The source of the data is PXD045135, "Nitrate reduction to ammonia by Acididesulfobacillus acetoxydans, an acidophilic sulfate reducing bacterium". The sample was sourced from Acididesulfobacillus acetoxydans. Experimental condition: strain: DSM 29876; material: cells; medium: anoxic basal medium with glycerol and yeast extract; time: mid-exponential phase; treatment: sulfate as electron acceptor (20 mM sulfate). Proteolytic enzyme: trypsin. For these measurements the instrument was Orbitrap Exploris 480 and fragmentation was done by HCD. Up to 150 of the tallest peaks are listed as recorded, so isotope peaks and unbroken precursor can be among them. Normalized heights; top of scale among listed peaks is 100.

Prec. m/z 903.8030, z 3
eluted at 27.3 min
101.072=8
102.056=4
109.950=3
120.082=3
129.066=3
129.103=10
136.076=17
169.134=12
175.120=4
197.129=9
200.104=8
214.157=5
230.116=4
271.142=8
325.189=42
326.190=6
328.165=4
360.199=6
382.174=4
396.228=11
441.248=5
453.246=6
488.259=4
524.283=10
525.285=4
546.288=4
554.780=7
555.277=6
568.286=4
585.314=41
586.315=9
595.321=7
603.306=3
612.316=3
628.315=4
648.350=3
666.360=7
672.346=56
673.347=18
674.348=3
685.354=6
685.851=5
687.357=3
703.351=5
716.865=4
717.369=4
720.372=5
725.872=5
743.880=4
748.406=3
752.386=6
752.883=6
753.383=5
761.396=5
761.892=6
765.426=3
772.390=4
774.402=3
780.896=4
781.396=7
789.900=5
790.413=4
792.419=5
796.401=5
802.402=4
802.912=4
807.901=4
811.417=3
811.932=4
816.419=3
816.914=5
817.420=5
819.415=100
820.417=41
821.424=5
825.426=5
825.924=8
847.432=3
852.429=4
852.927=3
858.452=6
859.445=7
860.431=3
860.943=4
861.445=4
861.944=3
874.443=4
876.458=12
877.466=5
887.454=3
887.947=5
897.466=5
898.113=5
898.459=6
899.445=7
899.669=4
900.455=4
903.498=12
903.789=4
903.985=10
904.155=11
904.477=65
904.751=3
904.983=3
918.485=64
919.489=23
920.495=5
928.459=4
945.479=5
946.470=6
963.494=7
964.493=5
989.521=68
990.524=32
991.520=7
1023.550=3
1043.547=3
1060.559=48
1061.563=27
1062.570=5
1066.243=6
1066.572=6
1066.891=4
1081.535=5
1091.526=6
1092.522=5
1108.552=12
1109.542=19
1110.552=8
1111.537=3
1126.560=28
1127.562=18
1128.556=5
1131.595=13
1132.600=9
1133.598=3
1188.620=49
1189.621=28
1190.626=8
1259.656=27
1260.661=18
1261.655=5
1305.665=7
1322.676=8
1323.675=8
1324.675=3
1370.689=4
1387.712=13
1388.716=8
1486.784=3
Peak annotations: 175.120: y(1), 360.199: y(3), 488.259: y(4), 585.314: y(5), 672.346: y(6), 819.415: y(7), 918.485: y(8), 989.521: y(9), 1060.559: y(10), 1131.595: y(11), 1188.620: y(12), 1259.656: y(13), 1387.712: y(14), 1486.784: y(15), 792.419: y(16)(2+), 230.116: b(2), 720.372: b(6), 876.458: b(8), 963.494: b(9), 1126.560: b(10), 612.316: b(11)(2+), 1322.676: b(12), 725.872: b(13)(2+), 761.396: b(14)(2+), 789.900: b(15)(2+), 825.426: b(16)(2+), 860.943: b(17)(2+), 568.286: y(5)-NH3, 328.165: y(6)-NH3(2+), 1370.689: y(14)-NH3, 685.354: y(14)-H2O(2+), 441.248: b(4)-H2O, 703.351: b(6)-NH3, 858.452: b(8)-H2O, 945.479: b(9)-H2O, 946.470: b(9)-NH3, 1108.552: b(10)-H2O, 1109.542: b(10)-NH3, 554.780: b(10)-H2O(2+), 603.306: b(11)-H2O(2+), 1305.665: b(12)-NH3, 716.865: b(13)-H2O(2+), 717.369: b(13)-NH3(2+), 752.386: b(14)-H2O(2+), 752.883: b(14)-NH3(2+), 780.896: b(15)-H2O(2+), 781.396: b(15)-NH3(2+), 816.419: b(16)-H2O(2+), 816.914: b(16)-NH3(2+), 852.429: b(17)-NH3(2+), 887.454: b(18)-H2O(2+), 887.947: b(18)-NH3(2+), 101.072: a(1), 129.066: int AG, 169.134: int PV-CO, 197.129: int PV, 200.104: int QA, 271.142: int NGV, 325.189: int PVQ, 396.228: int PVQA, 453.246: int PVQAG, 524.283: int PVQAGA, 120.082: Imm-F, 136.076: Imm-Y, 326.190: int PVQ 13C, 525.285: int PVQAGA 13C, 555.277: b(10)-H2O(2+) 13C, 586.315: y(5) 13C, 673.347: y(6) 13C, 674.348: y(6) 13C2, 685.851: y(14)-H2O(2+) 13C, 753.383: b(14)-NH3(2+) 13C, 761.892: b(14)(2+) 13C, 817.420: b(16)-NH3(2+) 13C, 820.417: y(7) 13C, 821.424: y(7) 13C2, 825.924: b(16)(2+) 13C, 852.927: b(17)-NH3(2+) 13C, 861.445: b(17)(2+) 13C, 861.944: b(17)(2+) 13C2, 877.466: b(8) 13C, 919.489: y(8) 13C, 920.495: y(8) 13C2, 964.493: b(9) 13C, 990.524: y(9) 13C, 991.520: y(9) 13C2, 1061.563: y(10) 13C, 1062.570: y(10) 13C2, 1110.552: b(10)-NH3 13C, 1127.562: b(10) 13C, 1128.556: b(10) 13C2, 1132.600: y(11) 13C, 1133.598: y(11) 13C2, 1189.621: y(12) 13C, 1190.626: y(12) 13C2, 1260.661: y(13) 13C, 1261.655: y(13) 13C2, 1323.675: b(12) 13C, 1324.675: b(12) 13C2, 1388.716: y(14) 13C
Peptide call: QTTKFNGVSYPVQAGAAAVFSPQGQR
Est. probability: 99%
Also possible: none in contention
Modified residues: none | Elemental formula: C120H185N35O37 | Explained intensity: 81% | Organism: Acididesulfobacillus acetoxydans | Neutral mass: 2708.387 Da | Residues whose order the peaks leave open: Q1-T2, T3-N6, G7-V8, G24-Q25